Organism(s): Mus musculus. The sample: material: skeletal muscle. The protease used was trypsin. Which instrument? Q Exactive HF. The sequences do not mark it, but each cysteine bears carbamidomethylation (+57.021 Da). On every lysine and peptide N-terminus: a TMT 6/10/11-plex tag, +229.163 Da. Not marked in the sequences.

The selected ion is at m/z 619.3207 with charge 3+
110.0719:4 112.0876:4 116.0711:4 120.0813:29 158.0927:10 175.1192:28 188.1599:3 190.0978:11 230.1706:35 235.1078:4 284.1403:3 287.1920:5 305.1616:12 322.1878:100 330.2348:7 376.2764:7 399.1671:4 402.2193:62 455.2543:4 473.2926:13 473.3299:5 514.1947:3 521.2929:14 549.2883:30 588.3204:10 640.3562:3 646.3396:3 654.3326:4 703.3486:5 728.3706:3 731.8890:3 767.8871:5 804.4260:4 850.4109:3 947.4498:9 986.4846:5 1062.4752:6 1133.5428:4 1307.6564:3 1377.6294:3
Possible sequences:
1. GDFPWDDKDFR (99%)
Intensity explained: 86%
From protein: Mitochondrial inner membrane m-AAA protease component AFG3L2 (Afg3l2, Q8JZQ2)
Neutral mass: 1854.940 Da
What each peak is: 175.1192: y1, 322.1878: y2, 455.2543: y5++, 1307.6564: y8, 654.3326: y8++, 287.1920: b1, 402.2193: b2, 549.2883: b3, 646.3396: b4, 947.4498: b6, 1062.4752: b7, 767.8871: b9++, 158.0927: y1-NH3, 305.1616: y2-NH3, 521.2929: a3, 284.1403: internal-PW, 399.1671: internal-PWD, 473.2926: internal-DK, 514.1947: internal-PWDD, 588.3204: internal-DDK, 703.3486: internal-DDKD, 986.4846: internal-PWDDKD, 112.0876: immonium R-NH3, 120.0813: immonium F, 230.1706: tag ion